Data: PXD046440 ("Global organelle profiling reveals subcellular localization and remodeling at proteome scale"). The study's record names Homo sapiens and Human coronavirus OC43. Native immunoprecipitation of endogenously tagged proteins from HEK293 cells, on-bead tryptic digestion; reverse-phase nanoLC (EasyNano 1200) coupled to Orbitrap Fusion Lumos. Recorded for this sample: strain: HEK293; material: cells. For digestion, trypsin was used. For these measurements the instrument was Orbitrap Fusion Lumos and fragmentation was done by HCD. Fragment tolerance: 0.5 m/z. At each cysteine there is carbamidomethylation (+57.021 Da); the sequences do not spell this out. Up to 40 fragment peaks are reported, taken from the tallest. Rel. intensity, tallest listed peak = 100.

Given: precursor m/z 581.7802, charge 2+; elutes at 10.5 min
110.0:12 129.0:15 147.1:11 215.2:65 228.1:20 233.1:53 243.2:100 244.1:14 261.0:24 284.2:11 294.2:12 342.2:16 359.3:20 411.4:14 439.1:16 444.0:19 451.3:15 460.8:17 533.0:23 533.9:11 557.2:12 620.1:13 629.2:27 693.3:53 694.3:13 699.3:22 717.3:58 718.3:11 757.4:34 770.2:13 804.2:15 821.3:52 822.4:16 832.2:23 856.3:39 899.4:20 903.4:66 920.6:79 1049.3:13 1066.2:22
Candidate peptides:
#1 IEVQNQEM(ox)R: very strong, 99%
PTMs: oxidation on M8 | Formula: C46H79N15O18S | Monoisotopic mass: 1161.5448 Da | Error: +0.9 ppm | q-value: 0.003 | Protein: Centrosomal protein of 290 kDa (CEP290, O15078) | Species: Homo sapiens | Measured neutral mass: 1161.546 Da
Fragment ions: 451.3 [y3], 693.3 [y5], 821.3 [y6], 411.4 [y6²⁺], 920.6 [y7], 460.8 [y7²⁺], 1049.3 [y8], 243.2 [b2], 342.2 [b3], 215.2 [a2], 694.3 [y5 isotope], 822.4 [y6 isotope]